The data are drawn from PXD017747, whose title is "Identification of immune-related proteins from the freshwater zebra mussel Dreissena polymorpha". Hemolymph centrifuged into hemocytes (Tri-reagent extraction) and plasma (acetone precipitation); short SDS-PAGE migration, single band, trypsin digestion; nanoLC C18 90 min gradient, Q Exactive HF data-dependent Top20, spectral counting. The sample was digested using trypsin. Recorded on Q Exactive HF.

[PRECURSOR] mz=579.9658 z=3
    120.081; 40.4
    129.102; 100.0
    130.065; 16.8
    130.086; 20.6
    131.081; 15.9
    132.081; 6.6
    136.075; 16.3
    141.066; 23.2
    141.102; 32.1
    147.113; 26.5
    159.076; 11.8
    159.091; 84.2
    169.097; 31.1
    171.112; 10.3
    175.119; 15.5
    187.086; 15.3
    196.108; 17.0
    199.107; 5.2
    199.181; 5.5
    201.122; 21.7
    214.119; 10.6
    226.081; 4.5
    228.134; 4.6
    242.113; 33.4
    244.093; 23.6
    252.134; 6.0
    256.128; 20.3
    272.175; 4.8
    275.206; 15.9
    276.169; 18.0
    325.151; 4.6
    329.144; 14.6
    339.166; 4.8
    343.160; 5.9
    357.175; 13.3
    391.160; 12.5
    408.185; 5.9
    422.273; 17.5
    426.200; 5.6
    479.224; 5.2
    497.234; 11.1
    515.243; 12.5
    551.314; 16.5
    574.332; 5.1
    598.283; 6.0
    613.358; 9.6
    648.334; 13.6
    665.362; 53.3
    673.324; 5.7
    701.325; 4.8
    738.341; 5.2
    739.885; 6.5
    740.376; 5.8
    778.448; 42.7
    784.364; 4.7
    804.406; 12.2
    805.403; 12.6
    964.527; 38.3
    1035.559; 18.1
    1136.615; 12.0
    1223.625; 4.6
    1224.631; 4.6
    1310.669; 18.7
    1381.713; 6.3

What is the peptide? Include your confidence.
GTTPASSTAWINEFKK - firm

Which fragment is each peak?
y1-H2O 129.102, imm W 159.091, y5 665.362, y6 778.448, imm F 120.081, y7 964.527, b3-H2O 242.113, int. PA-CO 141.102, int. PA 169.097, y1 147.113, int. NE 244.093, b2-H2O 141.066, y1-NH3 130.086, int. PAS 256.128, y11 1310.669, y8 1035.559, int. FK 276.169, y3 422.273, y4 551.314, y2 275.206, a2 131.081, y5-NH3 648.334, b4 357.175, int. NEF 391.160, b6 515.243, y9 1136.615, b2 159.076, b6-H2O 497.234, int. TP-CO 171.112, y13++ 739.885, y12 1381.713, int. PASS 343.160, int. TP 199.107, b4-H2O 339.166, y10 isotope 1224.631, int. IN 228.134, y10 1223.625, int. NE-H2O 226.081

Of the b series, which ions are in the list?
b2, b4 and b6.

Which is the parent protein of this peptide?
NodB homology domain-containing protein (DPMN_078222, A0A9D3YNE7), residues 114 to 129.

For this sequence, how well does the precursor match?
Calculated m/z 579.9651 implies an error of +1.3 ppm.